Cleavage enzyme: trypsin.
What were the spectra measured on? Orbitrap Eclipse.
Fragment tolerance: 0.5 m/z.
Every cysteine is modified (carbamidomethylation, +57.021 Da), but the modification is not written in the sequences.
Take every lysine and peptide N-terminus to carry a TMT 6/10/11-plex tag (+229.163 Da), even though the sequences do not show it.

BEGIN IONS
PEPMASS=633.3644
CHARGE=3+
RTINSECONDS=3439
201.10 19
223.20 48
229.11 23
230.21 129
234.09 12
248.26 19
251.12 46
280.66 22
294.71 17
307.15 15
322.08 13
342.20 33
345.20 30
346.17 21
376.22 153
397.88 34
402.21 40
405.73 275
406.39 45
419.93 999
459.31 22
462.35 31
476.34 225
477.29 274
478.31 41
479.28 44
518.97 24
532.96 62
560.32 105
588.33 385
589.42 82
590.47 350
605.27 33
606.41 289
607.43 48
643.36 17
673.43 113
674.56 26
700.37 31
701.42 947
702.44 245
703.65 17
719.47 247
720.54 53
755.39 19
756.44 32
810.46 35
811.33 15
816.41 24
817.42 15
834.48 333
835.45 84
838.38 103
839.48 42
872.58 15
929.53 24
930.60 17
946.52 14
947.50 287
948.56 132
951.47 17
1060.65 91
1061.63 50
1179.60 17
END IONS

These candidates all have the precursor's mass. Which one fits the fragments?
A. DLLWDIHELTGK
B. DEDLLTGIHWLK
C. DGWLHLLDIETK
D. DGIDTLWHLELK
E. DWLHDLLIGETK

Choose C, DGWLHLLDIETK. Per candidate, the matched b and y ions number 4 for A, 5 for B, 18 for C, 3 for D and 4 for E.

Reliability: 0.99
Peak annotations: 345.20 [b1] | 376.22 [y1] | 402.21 [b2] | 419.93 [b5^2+] | 459.31 [y2-H2O] | 476.34 [b6^2+] | 477.29 [y2] | 478.31 [y2 M+1] | 532.96 [b7^2+] | 560.32 [a3] | 588.33 [b3] | 589.42 [b3 M+1] | 590.47 [b8^2+] | 606.41 [y3] | 607.43 [y3 M+1] | 673.43 [a4] | 701.42 [b4] | 719.47 [y4] | 720.54 [y4 M+1] | 810.46 [a5] | 816.41 [y5-H2O] | 817.42 [y5-H2O M+1] | 834.48 [y5] | 835.45 [y5 M+1] | 838.38 [b5] | 839.48 [b5 M+1] | 929.53 [y6-H2O] | 930.60 [y6-H2O M+1] | 947.50 [y6] | 948.56 [y6 M+1] | 1060.65 [y7] | 1061.63 [y7 M+1] | 1179.60 [b8]